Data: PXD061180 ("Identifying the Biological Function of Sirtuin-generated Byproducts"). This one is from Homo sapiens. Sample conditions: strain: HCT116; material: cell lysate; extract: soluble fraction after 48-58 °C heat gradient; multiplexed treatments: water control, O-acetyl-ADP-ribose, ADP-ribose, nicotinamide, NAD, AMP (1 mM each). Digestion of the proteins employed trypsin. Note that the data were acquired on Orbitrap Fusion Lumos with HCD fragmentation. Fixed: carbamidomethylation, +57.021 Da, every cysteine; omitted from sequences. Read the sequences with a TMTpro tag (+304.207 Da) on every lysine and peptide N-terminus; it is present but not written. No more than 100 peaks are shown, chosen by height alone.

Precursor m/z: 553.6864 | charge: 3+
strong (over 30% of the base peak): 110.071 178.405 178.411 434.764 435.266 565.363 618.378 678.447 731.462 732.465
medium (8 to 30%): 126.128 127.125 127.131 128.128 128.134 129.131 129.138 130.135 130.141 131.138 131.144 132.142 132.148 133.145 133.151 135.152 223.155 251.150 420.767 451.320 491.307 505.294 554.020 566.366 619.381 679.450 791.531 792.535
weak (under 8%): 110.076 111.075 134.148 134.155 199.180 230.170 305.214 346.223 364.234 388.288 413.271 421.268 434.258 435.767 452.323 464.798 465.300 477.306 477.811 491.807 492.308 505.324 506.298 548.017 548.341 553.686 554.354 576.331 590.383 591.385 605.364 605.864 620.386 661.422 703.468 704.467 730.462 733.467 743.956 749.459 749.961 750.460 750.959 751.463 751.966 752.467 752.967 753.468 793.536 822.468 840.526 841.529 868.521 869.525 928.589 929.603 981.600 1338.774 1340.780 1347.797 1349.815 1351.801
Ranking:
1. EALLHLLNK, 99%
Mods: only the fixed ones
Molecular formula: C64[13C]14H133N15[15N]4O19
Precursor mass error: -0.2 ppm
Explained intensity: 83%
Backbone bonds with an ion: 8 of 8
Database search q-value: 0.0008
Protein's organism: Homo sapiens
Observed mass: 1658.037 Da
Order taken from the database: none
Explained peaks:
451.320: y1
565.363: y2
678.447: y3
791.531: y4
928.589: y5
464.798: y5^2
434.258: b1
505.294: b2
618.378: b3
731.462: b4
868.521: b5
434.764: b5^2
981.600: b6
491.307: b6^2
548.341: y2-NH3
661.422: y3-NH3
590.383: a3
703.468: a4
840.526: a5
548.017: precursor-NH3^3
553.686: precursor^3
223.155: int(LH-CO)
251.150: int(LH)
364.234: int(LLH)
110.071: H immonium
305.214: cleaved tag
126.128: tag reporter
127.125: tag reporter
127.131: tag reporter
128.128: tag reporter
128.134: tag reporter
129.131: tag reporter
129.138: tag reporter
130.135: tag reporter
130.141: tag reporter
131.138: tag reporter
131.144: tag reporter
132.142: tag reporter
132.148: tag reporter
133.145: tag reporter
133.151: tag reporter
134.148: tag reporter
134.155: tag reporter
135.152: tag reporter
111.075: H immonium iso1
435.266: b5^2 iso1
435.767: b5^2 iso2
452.323: y1 iso1
465.300: y5^2 iso1
491.807: b6^2 iso1
492.308: b6^2 iso2
506.298: b2 iso1
566.366: y2 iso1
591.385: a3 iso1
619.381: b3 iso1
620.386: b3 iso2
679.450: y3 iso1
704.467: a4 iso1
732.465: b4 iso1
733.467: b4 iso2
792.535: y4 iso1
793.536: y4 iso2
841.529: a5 iso1
869.525: b5 iso1